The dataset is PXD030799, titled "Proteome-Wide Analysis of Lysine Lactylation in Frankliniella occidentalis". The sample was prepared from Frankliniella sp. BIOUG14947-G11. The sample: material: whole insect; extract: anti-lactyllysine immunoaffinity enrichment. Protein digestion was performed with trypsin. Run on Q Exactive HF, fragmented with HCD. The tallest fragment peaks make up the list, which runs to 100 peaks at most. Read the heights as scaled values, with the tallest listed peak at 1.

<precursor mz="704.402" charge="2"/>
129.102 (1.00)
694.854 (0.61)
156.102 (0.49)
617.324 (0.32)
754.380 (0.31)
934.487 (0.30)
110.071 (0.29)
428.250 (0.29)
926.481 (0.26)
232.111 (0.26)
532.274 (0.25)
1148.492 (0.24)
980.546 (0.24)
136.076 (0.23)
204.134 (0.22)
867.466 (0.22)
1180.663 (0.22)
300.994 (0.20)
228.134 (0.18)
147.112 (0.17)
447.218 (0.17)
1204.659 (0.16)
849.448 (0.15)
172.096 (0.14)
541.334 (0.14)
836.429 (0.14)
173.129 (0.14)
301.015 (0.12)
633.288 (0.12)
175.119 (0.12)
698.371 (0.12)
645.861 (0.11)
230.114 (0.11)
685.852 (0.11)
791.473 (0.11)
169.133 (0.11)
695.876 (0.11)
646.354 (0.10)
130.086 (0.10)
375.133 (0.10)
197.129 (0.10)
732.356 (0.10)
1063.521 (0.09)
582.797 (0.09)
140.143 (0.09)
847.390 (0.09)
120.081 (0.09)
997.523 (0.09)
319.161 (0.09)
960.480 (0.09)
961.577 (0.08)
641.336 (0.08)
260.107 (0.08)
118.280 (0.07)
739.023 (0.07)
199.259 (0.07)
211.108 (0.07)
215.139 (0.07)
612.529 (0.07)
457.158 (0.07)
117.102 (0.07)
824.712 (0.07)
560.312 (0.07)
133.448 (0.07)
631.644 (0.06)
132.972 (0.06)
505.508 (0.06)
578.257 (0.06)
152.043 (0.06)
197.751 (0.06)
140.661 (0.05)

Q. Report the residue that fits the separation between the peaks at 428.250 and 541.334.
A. Gap of 113.084 observed, consistent with residue mass 113.084 for leucine or isoleucine (L/I).

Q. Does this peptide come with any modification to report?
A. Yes. Modification entry: lactylation on K3.

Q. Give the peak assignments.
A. 110.071 [imm(H)], 129.102 [y1-H2O], 130.086 [y1-NH3], 147.112 [y1], 204.134 [y2], 211.108 [b2-NH3], 228.134 [b2], 319.161 [y3], 428.250 [b3], 447.218 [y5], 541.334 [b4], 617.324 [y7], 645.861 [y12-H2O++], 646.354 [y12-NH3++], 695.876 [precursor-NH3++], 754.380 [y8], 791.473 [b6], 849.448 [y9-H2O], 867.466 [y9], 961.577 [b8], 980.546 [y10], 1180.663 [y11], 1204.659 [b11]

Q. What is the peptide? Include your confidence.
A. VQK[+72.0211]LIHGIGADGK, highly likely

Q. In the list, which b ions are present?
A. b2, b3, b4, b6, b8 and b11.

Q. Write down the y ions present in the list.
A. y1, y2, y3, y5, y7, y8, y9, y10 and y11.

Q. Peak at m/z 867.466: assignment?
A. The peak at m/z 867.466 comes from y9, that is, the last 9 residues (IHGIGADGK), charge 1+.